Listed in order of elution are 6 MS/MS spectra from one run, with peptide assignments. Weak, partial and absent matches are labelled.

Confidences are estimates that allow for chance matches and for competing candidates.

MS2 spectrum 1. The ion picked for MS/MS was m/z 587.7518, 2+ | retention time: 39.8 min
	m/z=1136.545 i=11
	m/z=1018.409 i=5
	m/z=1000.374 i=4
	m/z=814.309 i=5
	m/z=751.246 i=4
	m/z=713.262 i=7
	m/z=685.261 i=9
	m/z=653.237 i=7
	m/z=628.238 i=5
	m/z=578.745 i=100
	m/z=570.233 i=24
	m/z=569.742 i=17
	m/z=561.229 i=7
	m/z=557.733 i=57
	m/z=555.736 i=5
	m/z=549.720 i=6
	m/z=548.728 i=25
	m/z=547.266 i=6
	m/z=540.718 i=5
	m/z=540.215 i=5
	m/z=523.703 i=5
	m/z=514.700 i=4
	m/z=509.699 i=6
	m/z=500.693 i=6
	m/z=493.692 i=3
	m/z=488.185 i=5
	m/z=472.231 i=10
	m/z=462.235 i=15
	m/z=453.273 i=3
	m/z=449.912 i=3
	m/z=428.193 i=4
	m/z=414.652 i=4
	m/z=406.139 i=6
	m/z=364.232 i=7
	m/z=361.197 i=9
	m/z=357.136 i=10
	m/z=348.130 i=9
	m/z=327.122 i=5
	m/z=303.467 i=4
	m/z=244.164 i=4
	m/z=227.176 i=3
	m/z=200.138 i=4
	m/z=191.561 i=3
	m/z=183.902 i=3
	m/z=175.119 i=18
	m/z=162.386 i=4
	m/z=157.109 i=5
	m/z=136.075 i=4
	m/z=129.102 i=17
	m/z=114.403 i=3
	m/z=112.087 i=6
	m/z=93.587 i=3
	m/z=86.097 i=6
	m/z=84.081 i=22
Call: unidentified
Neutral mass: 1173.489 Da

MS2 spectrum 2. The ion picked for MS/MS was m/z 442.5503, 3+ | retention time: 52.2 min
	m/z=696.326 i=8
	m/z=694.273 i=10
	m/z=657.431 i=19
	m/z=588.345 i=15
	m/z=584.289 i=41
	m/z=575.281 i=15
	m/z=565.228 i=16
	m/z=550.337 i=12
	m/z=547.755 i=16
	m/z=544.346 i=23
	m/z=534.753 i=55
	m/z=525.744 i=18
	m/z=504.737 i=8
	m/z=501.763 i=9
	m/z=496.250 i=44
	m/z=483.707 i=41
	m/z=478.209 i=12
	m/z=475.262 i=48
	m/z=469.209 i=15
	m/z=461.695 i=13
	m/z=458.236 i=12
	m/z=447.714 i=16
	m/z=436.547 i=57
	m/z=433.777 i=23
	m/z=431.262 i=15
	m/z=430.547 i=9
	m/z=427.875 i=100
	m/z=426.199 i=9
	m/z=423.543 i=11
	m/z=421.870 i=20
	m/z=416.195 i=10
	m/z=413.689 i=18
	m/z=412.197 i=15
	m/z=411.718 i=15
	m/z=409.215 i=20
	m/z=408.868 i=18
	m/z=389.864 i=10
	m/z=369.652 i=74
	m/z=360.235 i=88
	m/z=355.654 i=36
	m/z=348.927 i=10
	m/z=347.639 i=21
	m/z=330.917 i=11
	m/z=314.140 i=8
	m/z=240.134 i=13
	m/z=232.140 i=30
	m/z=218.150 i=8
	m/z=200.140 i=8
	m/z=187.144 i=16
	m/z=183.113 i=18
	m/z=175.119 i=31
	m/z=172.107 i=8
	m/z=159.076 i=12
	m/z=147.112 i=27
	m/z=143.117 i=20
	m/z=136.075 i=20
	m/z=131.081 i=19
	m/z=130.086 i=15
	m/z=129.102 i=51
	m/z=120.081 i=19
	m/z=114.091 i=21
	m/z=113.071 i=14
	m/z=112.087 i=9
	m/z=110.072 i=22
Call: GTVIEAELDKGR plus a calcium ion in place of two protons (+37.947 Da), site not determined
Confidence in the match: probable
From protein: Translation initiation factor IF-2 (infB, A0ABM5LWF1) | Species: Bacillus atrophaeus | Neutral mass: 1324.629 Da
Peak assignments:
	m/z=696.326 i=8 label=unknown
	m/z=694.273 i=10 label=unknown
	m/z=657.431 i=19 label=unknown
	m/z=588.345 i=15 label=y5
	m/z=584.289 i=41 label=y10^2
	m/z=575.281 i=15 label=y10-18^2
	m/z=565.228 i=16 label=unknown
	m/z=550.337 i=12 label=unknown
	m/z=547.755 i=16 label=b10^2
	m/z=544.346 i=23 label=unknown
	m/z=534.753 i=55 label=y9^2
	m/z=525.744 i=18 label=y9-18^2
	m/z=504.737 i=8 label=unknown
	m/z=501.763 i=9 label=unknown
	m/z=496.250 i=44 label=unknown
	m/z=483.707 i=41 label=unknown
	m/z=478.209 i=12 label=y8^2
	m/z=475.262 i=48 label=y4
	m/z=469.209 i=15 label=y8-18^2
	m/z=461.695 i=13 label=unknown
	m/z=458.236 i=12 label=y4-17
	m/z=447.714 i=16 label=unknown
	m/z=436.547 i=57 label=precursor-18^3
	m/z=433.777 i=23 label=unknown
	m/z=431.262 i=15 label=unknown
	m/z=430.547 i=9 label=unknown
	m/z=427.875 i=100 label=unknown
	m/z=426.199 i=9 label=unknown
	m/z=423.543 i=11 label=y11^3
	m/z=421.870 i=20 label=unknown
	m/z=416.195 i=10 label=unknown
	m/z=413.689 i=18 label=y7^2
	m/z=412.197 i=15 label=unknown
	m/z=411.718 i=15 label=unknown
	m/z=409.215 i=20 label=unknown
	m/z=408.868 i=18 label=unknown
	m/z=389.864 i=10 label=unknown
	m/z=369.652 i=74 label=unknown
	m/z=360.235 i=88 label=y3
	m/z=355.654 i=36 label=unknown
	m/z=348.927 i=10 label=unknown
	m/z=347.639 i=21 label=unknown
	m/z=330.917 i=11 label=unknown
	m/z=314.140 i=8 label=unknown
	m/z=240.134 i=13 label=b3-18
	m/z=232.140 i=30 label=y2
	m/z=218.150 i=8 label=unknown
	m/z=200.140 i=8 label=unknown
	m/z=187.144 i=16 label=unknown
	m/z=183.113 i=18 label=unknown
	m/z=175.119 i=31 label=y1
	m/z=172.107 i=8 label=y3-17^2
	m/z=159.076 i=12 label=b2
	m/z=147.112 i=27 label=unknown
	m/z=143.117 i=20 label=unknown
	m/z=136.075 i=20 label=unknown
	m/z=131.081 i=19 label=a2
	m/z=130.086 i=15 label=unknown
	m/z=129.102 i=51 label=unknown
	m/z=120.081 i=19 label=unknown
	m/z=114.091 i=21 label=unknown
	m/z=113.071 i=14 label=unknown
	m/z=112.087 i=9 label=imm(R-17)
	m/z=110.072 i=22 label=unknown

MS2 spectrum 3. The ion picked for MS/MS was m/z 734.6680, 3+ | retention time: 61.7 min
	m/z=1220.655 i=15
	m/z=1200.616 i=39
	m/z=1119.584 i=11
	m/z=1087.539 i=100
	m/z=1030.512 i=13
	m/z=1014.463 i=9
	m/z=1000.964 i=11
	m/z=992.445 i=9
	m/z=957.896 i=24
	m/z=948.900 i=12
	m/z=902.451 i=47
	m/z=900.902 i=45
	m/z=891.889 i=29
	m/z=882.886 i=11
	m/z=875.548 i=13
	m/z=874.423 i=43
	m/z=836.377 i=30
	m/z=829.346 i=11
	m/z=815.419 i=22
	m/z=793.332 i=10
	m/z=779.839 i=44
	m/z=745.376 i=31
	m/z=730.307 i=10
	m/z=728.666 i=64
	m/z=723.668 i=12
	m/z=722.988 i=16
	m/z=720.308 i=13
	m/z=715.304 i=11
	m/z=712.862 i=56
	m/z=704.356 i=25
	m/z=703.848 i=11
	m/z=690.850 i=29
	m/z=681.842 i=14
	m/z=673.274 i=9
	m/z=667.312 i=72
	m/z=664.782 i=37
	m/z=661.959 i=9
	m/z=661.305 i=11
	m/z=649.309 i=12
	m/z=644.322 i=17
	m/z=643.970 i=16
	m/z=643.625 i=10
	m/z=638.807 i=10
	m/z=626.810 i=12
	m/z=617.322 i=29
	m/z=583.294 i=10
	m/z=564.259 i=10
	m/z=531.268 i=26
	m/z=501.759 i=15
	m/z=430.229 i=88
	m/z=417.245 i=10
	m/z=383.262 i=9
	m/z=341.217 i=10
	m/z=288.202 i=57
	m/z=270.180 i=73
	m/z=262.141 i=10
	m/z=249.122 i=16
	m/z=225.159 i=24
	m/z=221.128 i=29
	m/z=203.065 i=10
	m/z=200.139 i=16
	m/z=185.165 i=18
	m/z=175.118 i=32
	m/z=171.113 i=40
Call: SDAKEIPEEYKEQAEELR, carrying a calcium ion in place of two protons (+37.947 Da) at an undetermined site
Confidence in the match: probable
From protein: Elongation factor G (fusA, A0ABN3ZF15) | Species: Bacillus atrophaeus | Neutral mass: 2200.982 Da
Peak assignments:
	m/z=1220.655 i=15 label=unknown
	m/z=1200.616 i=39 label=unknown
	m/z=1119.584 i=11 label=unknown
	m/z=1087.539 i=100 label=unknown
	m/z=1030.512 i=13 label=unknown
	m/z=1014.463 i=9 label=unknown
	m/z=1000.964 i=11 label=unknown
	m/z=992.445 i=9 label=unknown
	m/z=957.896 i=24 label=b16^2
	m/z=948.900 i=12 label=unknown
	m/z=902.451 i=47 label=unknown
	m/z=900.902 i=45 label=y14^2
	m/z=891.889 i=29 label=y14-18^2
	m/z=882.886 i=11 label=unknown
	m/z=875.548 i=13 label=unknown
	m/z=874.423 i=43 label=y7
	m/z=836.377 i=30 label=y13^2
	m/z=829.346 i=11 label=unknown
	m/z=815.419 i=22 label=unknown
	m/z=793.332 i=10 label=b13^2
	m/z=779.839 i=44 label=y12^2
	m/z=745.376 i=31 label=y6
	m/z=730.307 i=10 label=unknown
	m/z=728.666 i=64 label=precursor-18^3
	m/z=723.668 i=12 label=unknown
	m/z=722.988 i=16 label=unknown
	m/z=720.308 i=13 label=b12-18^2
	m/z=715.304 i=11 label=unknown
	m/z=712.862 i=56 label=unknown
	m/z=704.356 i=25 label=unknown
	m/z=703.848 i=11 label=unknown
	m/z=690.850 i=29 label=unknown
	m/z=681.842 i=14 label=unknown
	m/z=673.274 i=9 label=unknown
	m/z=667.312 i=72 label=y16^3
	m/z=664.782 i=37 label=b11^2
	m/z=661.959 i=9 label=unknown
	m/z=661.305 i=11 label=unknown
	m/z=649.309 i=12 label=unknown
	m/z=644.322 i=17 label=b6
	m/z=643.970 i=16 label=unknown
	m/z=643.625 i=10 label=unknown
	m/z=638.807 i=10 label=y10-18^2
	m/z=626.810 i=12 label=unknown
	m/z=617.322 i=29 label=y5
	m/z=583.294 i=10 label=y9^2
	m/z=564.259 i=10 label=unknown
	m/z=531.268 i=26 label=unknown
	m/z=501.759 i=15 label=y8^2
	m/z=430.229 i=88 label=unknown
	m/z=417.245 i=10 label=y3
	m/z=383.262 i=9 label=unknown
	m/z=341.217 i=10 label=unknown
	m/z=288.202 i=57 label=y2
	m/z=270.180 i=73 label=unknown
	m/z=262.141 i=10 label=unknown
	m/z=249.122 i=16 label=unknown
	m/z=225.159 i=24 label=unknown
	m/z=221.128 i=29 label=unknown
	m/z=203.065 i=10 label=b2
	m/z=200.139 i=16 label=unknown
	m/z=185.165 i=18 label=unknown
	m/z=175.118 i=32 label=y1
	m/z=171.113 i=40 label=unknown

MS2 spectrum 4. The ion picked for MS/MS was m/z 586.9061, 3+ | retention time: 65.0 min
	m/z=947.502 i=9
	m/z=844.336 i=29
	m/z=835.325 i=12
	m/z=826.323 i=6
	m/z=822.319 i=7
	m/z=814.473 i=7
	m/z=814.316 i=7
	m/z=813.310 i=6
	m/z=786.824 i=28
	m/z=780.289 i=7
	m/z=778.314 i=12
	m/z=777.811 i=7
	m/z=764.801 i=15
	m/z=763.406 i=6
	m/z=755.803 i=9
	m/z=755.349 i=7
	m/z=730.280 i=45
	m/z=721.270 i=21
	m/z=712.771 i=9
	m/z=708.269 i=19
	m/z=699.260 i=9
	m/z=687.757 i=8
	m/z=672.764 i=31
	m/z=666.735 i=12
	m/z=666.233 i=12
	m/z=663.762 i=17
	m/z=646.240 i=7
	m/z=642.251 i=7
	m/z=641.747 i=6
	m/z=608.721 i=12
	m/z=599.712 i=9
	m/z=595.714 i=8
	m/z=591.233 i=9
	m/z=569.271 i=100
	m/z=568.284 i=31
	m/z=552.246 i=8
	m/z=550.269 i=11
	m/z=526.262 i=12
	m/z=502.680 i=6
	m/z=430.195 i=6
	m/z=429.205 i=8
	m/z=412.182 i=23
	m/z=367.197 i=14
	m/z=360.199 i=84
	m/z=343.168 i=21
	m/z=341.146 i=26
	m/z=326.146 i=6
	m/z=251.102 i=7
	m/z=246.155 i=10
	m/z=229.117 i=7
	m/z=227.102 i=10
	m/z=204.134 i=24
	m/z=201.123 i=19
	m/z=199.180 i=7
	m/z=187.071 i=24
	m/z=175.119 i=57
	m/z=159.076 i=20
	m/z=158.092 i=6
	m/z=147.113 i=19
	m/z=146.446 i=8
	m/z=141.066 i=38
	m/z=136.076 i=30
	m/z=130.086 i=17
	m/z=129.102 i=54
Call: ADIDYATSEADTTYGK + a calcium ion in place of two protons (+37.947 Da) (site open)
Confidence in the match: probable
From protein: Small ribosomal subunit protein uS3 (rpsC, A0ABM5M3U0) | Species: Bacillus atrophaeus | Neutral mass: 1757.696 Da
Peak assignments:
	m/z=947.502 i=9 label=unknown
	m/z=844.336 i=29 label=y15^2
	m/z=835.325 i=12 label=y15-18^2
	m/z=826.323 i=6 label=unknown
	m/z=822.319 i=7 label=unknown
	m/z=814.473 i=7 label=unknown
	m/z=814.316 i=7 label=unknown
	m/z=813.310 i=6 label=unknown
	m/z=786.824 i=28 label=y14^2
	m/z=780.289 i=7 label=unknown
	m/z=778.314 i=12 label=y14-17^2
	m/z=777.811 i=7 label=y14-18^2
	m/z=764.801 i=15 label=unknown
	m/z=763.406 i=6 label=unknown
	m/z=755.803 i=9 label=unknown
	m/z=755.349 i=7 label=y7
	m/z=730.280 i=45 label=y13^2
	m/z=721.270 i=21 label=y13-18^2
	m/z=712.771 i=9 label=unknown
	m/z=708.269 i=19 label=unknown
	m/z=699.260 i=9 label=unknown
	m/z=687.757 i=8 label=unknown
	m/z=672.764 i=31 label=y12^2
	m/z=666.735 i=12 label=unknown
	m/z=666.233 i=12 label=unknown
	m/z=663.762 i=17 label=y12-18^2
	m/z=646.240 i=7 label=unknown
	m/z=642.251 i=7 label=unknown
	m/z=641.747 i=6 label=unknown
	m/z=608.721 i=12 label=unknown
	m/z=599.712 i=9 label=unknown
	m/z=595.714 i=8 label=unknown
	m/z=591.233 i=9 label=y11^2
	m/z=569.271 i=100 label=unknown
	m/z=568.284 i=31 label=unknown
	m/z=552.246 i=8 label=unknown
	m/z=550.269 i=11 label=unknown
	m/z=526.262 i=12 label=unknown
	m/z=502.680 i=6 label=unknown
	m/z=430.195 i=6 label=unknown
	m/z=429.205 i=8 label=unknown
	m/z=412.182 i=23 label=unknown
	m/z=367.197 i=14 label=y3
	m/z=360.199 i=84 label=unknown
	m/z=343.168 i=21 label=unknown
	m/z=341.146 i=26 label=unknown
	m/z=326.146 i=6 label=unknown
	m/z=251.102 i=7 label=unknown
	m/z=246.155 i=10 label=unknown
	m/z=229.117 i=7 label=unknown
	m/z=227.102 i=10 label=unknown
	m/z=204.134 i=24 label=y2
	m/z=201.123 i=19 label=unknown
	m/z=199.180 i=7 label=unknown
	m/z=187.071 i=24 label=b2
	m/z=175.119 i=57 label=unknown
	m/z=159.076 i=20 label=a2
	m/z=158.092 i=6 label=unknown
	m/z=147.113 i=19 label=y1
	m/z=146.446 i=8 label=unknown
	m/z=141.066 i=38 label=unknown
	m/z=136.076 i=30 label=imm(Y)
	m/z=130.086 i=17 label=y1-17
	m/z=129.102 i=54 label=y1-18

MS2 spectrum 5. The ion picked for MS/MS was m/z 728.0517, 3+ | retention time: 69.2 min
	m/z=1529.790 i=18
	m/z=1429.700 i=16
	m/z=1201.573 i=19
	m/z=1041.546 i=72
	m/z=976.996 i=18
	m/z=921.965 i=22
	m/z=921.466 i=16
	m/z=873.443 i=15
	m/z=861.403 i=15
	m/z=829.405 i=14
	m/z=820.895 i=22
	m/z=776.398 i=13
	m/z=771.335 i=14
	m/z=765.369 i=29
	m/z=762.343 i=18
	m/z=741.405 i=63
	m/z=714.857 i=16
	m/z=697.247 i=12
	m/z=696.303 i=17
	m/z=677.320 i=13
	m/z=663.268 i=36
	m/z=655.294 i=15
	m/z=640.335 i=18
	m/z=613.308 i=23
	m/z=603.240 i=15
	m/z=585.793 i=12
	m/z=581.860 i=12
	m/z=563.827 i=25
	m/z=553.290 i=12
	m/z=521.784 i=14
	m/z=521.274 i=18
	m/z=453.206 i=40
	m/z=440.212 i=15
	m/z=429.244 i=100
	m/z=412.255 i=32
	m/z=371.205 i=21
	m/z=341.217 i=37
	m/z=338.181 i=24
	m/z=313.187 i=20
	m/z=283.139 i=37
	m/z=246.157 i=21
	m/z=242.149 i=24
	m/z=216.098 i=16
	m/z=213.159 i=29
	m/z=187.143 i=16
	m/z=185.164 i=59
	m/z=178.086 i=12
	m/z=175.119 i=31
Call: VLQALQTGGLC[Carbamidomethyl]PANW[Oxidation]KPGQK
Confidence in the match: likely
Neutral mass: 2181.133 Da
Peak assignments:
	m/z=1529.790 i=18 label=unknown
	m/z=1429.700 i=16 label=unknown
	m/z=1201.573 i=19 label=y10
	m/z=1041.546 i=72 label=y9
	m/z=976.996 i=18 label=unknown
	m/z=921.965 i=22 label=y17^2+i
	m/z=921.466 i=16 label=y17^2
	m/z=873.443 i=15 label=unknown
	m/z=861.403 i=15 label=unknown
	m/z=829.405 i=14 label=y15^2
	m/z=820.895 i=22 label=y15-17^2
	m/z=776.398 i=13 label=unknown
	m/z=771.335 i=14 label=unknown
	m/z=765.369 i=29 label=unknown
	m/z=762.343 i=18 label=unknown
	m/z=741.405 i=63 label=unknown
	m/z=714.857 i=16 label=y13^2
	m/z=697.247 i=12 label=unknown
	m/z=696.303 i=17 label=unknown
	m/z=677.320 i=13 label=unknown
	m/z=663.268 i=36 label=unknown
	m/z=655.294 i=15 label=unknown
	m/z=640.335 i=18 label=unknown
	m/z=613.308 i=23 label=int PANW[Oxidation]K
	m/z=603.240 i=15 label=unknown
	m/z=585.793 i=12 label=unknown
	m/z=581.860 i=12 label=unknown
	m/z=563.827 i=25 label=unknown
	m/z=553.290 i=12 label=unknown
	m/z=521.784 i=14 label=unknown
	m/z=521.274 i=18 label=y9^2
	m/z=453.206 i=40 label=unknown
	m/z=440.212 i=15 label=unknown
	m/z=429.244 i=100 label=y4
	m/z=412.255 i=32 label=b4
	m/z=371.205 i=21 label=unknown
	m/z=341.217 i=37 label=b3
	m/z=338.181 i=24 label=unknown
	m/z=313.187 i=20 label=int LQA
	m/z=283.139 i=37 label=int PAN
	m/z=246.157 i=21 label=unknown
	m/z=242.149 i=24 label=int LQ
	m/z=216.098 i=16 label=int TGG
	m/z=213.159 i=29 label=b2
	m/z=187.143 i=16 label=unknown
	m/z=185.164 i=59 label=a2
	m/z=178.086 i=12 label=unknown
	m/z=175.119 i=31 label=unknown

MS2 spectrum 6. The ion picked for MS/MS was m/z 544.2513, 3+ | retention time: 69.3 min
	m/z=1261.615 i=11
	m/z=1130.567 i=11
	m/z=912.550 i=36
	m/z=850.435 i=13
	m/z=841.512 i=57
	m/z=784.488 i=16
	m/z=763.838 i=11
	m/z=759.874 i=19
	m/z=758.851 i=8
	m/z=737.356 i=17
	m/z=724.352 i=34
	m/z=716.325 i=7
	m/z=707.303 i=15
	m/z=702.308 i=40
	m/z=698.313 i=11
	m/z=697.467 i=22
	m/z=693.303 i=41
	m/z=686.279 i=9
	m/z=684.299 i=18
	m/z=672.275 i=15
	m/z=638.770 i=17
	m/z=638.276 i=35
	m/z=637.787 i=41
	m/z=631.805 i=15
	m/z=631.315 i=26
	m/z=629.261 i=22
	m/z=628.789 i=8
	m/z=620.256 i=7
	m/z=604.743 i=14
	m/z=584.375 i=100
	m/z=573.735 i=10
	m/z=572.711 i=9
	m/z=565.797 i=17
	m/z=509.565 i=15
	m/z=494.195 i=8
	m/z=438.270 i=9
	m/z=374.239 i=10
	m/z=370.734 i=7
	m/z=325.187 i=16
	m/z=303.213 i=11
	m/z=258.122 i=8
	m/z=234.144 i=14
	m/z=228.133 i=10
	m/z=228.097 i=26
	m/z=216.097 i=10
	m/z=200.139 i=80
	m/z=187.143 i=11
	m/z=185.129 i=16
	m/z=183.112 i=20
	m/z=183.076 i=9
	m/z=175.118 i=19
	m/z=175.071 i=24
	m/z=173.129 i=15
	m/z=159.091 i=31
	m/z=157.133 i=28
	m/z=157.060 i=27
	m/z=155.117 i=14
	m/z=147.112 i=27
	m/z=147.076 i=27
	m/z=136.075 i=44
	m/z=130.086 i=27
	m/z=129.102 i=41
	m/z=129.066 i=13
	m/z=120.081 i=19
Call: NIEGGEQSQLNYLK + a calcium ion in place of two protons (+37.947 Da) (site open)
Confidence in the match: possible
Neutral mass: 1629.732 Da
Peak assignments:
	m/z=1261.615 i=11 label=unknown
	m/z=1130.567 i=11 label=unknown
	m/z=912.550 i=36 label=unknown
	m/z=850.435 i=13 label=unknown
	m/z=841.512 i=57 label=unknown
	m/z=784.488 i=16 label=unknown
	m/z=763.838 i=11 label=unknown
	m/z=759.874 i=19 label=unknown
	m/z=758.851 i=8 label=y13^2
	m/z=737.356 i=17 label=unknown
	m/z=724.352 i=34 label=unknown
	m/z=716.325 i=7 label=unknown
	m/z=707.303 i=15 label=unknown
	m/z=702.308 i=40 label=y12^2
	m/z=698.313 i=11 label=unknown
	m/z=697.467 i=22 label=unknown
	m/z=693.303 i=41 label=y12-18^2
	m/z=686.279 i=9 label=unknown
	m/z=684.299 i=18 label=unknown
	m/z=672.275 i=15 label=unknown
	m/z=638.770 i=17 label=unknown
	m/z=638.276 i=35 label=unknown
	m/z=637.787 i=41 label=y11^2
	m/z=631.805 i=15 label=unknown
	m/z=631.315 i=26 label=unknown
	m/z=629.261 i=22 label=unknown
	m/z=628.789 i=8 label=unknown
	m/z=620.256 i=7 label=unknown
	m/z=604.743 i=14 label=unknown
	m/z=584.375 i=100 label=unknown
	m/z=573.735 i=10 label=unknown
	m/z=572.711 i=9 label=unknown
	m/z=565.797 i=17 label=unknown
	m/z=509.565 i=15 label=unknown
	m/z=494.195 i=8 label=unknown
	m/z=438.270 i=9 label=unknown
	m/z=374.239 i=10 label=unknown
	m/z=370.734 i=7 label=unknown
	m/z=325.187 i=16 label=unknown
	m/z=303.213 i=11 label=unknown
	m/z=258.122 i=8 label=unknown
	m/z=234.144 i=14 label=unknown
	m/z=228.133 i=10 label=b2
	m/z=228.097 i=26 label=unknown
	m/z=216.097 i=10 label=unknown
	m/z=200.139 i=80 label=a2
	m/z=187.143 i=11 label=unknown
	m/z=185.129 i=16 label=unknown
	m/z=183.112 i=20 label=unknown
	m/z=183.076 i=9 label=unknown
	m/z=175.118 i=19 label=unknown
	m/z=175.071 i=24 label=unknown
	m/z=173.129 i=15 label=unknown
	m/z=159.091 i=31 label=unknown
	m/z=157.133 i=28 label=unknown
	m/z=157.060 i=27 label=unknown
	m/z=155.117 i=14 label=unknown
	m/z=147.112 i=27 label=y1
	m/z=147.076 i=27 label=unknown
	m/z=136.075 i=44 label=imm(Y)
	m/z=130.086 i=27 label=y1-17
	m/z=129.102 i=41 label=y1-18
	m/z=129.066 i=13 label=unknown
	m/z=120.081 i=19 label=unknown

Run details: The biological source of the sample is Bacillus atrophaeus ATCC 9372. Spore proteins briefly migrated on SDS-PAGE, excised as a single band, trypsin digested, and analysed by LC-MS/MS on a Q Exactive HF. Sample details: strain: ATCC 9372; material: spores; extract: SDS-PAGE single band, trypsin digest. The protease used was trypsin. Spectra from Q Exactive HF.